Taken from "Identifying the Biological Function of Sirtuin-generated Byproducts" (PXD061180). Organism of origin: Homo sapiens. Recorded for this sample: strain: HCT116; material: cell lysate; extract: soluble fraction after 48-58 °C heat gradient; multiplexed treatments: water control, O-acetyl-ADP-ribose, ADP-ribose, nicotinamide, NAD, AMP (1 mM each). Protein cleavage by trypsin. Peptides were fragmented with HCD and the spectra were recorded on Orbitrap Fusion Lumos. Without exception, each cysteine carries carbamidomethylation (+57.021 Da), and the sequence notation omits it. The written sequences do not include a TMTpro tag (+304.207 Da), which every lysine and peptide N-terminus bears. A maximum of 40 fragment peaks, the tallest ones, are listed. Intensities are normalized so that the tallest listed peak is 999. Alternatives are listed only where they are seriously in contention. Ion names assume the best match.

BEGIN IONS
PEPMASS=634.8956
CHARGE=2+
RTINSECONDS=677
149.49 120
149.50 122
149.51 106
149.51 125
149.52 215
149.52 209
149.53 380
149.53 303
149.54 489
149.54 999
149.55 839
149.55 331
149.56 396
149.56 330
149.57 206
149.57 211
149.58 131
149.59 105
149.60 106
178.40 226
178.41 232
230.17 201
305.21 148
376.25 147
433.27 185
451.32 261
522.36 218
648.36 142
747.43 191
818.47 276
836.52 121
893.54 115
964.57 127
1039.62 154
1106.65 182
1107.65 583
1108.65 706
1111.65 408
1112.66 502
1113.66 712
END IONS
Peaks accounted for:
451.32 → y1
836.52 → y6
433.27 → b1
648.36 → b4
818.47 → b6
305.21 → intact tag
Best match: QGASGIK [toss-up, 60%]
Precursor neutral mass: 1267.777 Da